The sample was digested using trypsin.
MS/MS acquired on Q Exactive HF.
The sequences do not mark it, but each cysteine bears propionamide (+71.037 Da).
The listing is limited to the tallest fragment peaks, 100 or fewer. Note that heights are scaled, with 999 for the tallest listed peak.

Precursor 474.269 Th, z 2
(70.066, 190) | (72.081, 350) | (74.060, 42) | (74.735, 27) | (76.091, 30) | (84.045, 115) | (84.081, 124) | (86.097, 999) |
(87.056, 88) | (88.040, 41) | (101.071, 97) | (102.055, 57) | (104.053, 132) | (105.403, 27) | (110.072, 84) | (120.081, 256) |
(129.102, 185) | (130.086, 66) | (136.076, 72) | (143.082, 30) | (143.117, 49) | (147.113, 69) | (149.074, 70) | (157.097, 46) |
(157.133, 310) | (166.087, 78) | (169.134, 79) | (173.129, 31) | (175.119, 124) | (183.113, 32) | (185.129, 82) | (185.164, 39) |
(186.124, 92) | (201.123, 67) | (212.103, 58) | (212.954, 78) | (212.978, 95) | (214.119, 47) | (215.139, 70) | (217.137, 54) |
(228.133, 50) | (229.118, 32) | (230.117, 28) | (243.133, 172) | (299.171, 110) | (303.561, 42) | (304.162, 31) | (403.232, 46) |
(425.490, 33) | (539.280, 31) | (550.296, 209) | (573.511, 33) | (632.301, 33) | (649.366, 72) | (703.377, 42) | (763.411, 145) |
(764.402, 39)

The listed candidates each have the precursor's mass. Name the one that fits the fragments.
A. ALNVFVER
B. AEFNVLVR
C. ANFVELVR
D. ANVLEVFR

Option: A; peptide: ALNVFVER. The b and y ions that match come to 8 for A, 1 for B, 1 for C and 2 for D.

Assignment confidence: 99%
Peaks accounted for: 72.081 imm V, 84.045 imm E-H2O, 86.097 imm L/I, 87.056 imm N, 102.055 imm E, 120.081 imm F, 157.133 a2+, 175.119 y1+, 185.129 b2+, 186.124 NV-CO internal, 201.123 VE-CO internal, 214.119 NV internal, 228.133 LN internal, 229.118 VE internal, 299.171 b3+, 304.162 y2+, 403.232 y3+, 550.296 y4+, 649.366 y5+, 763.411 y6+